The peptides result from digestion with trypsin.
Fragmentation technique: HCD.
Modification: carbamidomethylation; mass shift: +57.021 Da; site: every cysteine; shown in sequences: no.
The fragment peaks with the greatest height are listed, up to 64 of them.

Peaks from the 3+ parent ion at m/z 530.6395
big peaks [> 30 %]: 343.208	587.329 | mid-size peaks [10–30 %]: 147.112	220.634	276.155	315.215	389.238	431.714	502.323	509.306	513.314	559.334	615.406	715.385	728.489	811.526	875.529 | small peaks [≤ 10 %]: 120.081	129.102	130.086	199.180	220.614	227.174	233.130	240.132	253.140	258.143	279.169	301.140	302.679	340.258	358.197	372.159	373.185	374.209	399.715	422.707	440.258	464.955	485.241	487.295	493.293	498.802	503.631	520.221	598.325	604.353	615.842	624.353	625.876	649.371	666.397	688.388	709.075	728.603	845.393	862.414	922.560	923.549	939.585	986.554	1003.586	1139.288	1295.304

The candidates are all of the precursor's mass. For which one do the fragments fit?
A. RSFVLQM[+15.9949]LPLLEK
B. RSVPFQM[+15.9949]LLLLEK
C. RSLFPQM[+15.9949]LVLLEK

Answer: B
Matched ions (b and y): 4 for A, 17 for B and 4 for C.

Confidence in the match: secure
Annotation: 147.112 is y1 | 276.155 is y2 | 389.238 is y3 | 502.323 is y4 | 615.406 is y5 | 728.489 is y6 | 875.529 is y7 | 1003.586 is y8 | 624.353 is y10(2+) | 343.208 is b3 | 440.258 is b4 | 220.634 is b4(2+) | 587.329 is b5 | 715.385 is b6 | 358.197 is b6(2+) | 862.414 is b7 | 431.714 is b7(2+) | 129.102 is y1-18 | 130.086 is y1-17 | 258.143 is y2-18 | 811.526 is y7-64 | 939.585 is y8-64 | 986.554 is y8-17 | 493.293 is y8-18(2+) | 615.842 is y10-17(2+) | 845.393 is b7-17 | 422.707 is b7-18(2+) | 649.371 is b11-17(2+) | 315.215 is a3 | 559.334 is a5 | 509.306 is precursor-64(3+) | 199.180 is internal LL-28 | 227.174 is internal LL | 340.258 is internal LLL | 373.185 is internal PFQ | 374.209 is internal M[+15.9949]LL | 487.295 is internal M[+15.9949]LLL | 520.221 is internal PFQM[+15.9949] | 120.081 is immonium F